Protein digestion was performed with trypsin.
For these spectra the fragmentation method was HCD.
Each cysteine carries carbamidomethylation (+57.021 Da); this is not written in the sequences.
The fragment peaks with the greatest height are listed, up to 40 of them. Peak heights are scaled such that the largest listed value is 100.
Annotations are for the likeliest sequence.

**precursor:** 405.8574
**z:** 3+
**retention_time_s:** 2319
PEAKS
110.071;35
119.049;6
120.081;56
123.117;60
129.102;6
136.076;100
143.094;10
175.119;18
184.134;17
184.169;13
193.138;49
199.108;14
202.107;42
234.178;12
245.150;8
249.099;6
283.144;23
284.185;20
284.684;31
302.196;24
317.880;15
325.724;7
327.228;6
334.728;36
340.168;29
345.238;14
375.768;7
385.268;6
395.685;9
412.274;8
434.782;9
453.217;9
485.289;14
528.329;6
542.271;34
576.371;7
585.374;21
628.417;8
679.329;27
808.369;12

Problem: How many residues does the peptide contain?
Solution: It contains 9 residues.

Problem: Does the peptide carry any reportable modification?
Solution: The answer is no.

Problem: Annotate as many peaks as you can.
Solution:
m/z 175.119: y1 +R
m/z 542.271: y4 +GYF
m/z 679.329: y5 +H
m/z 340.168: y5^2
m/z 808.369: y6 +E
m/z 453.217: y7^2 +P
m/z 395.685: y6-H2O^2
m/z 283.144: a2
m/z 110.071: immonium H
m/z 120.081: immonium F
m/z 136.076: immonium Y

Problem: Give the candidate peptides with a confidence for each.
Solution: YFPEHGYFR
Assignment confidence: 99%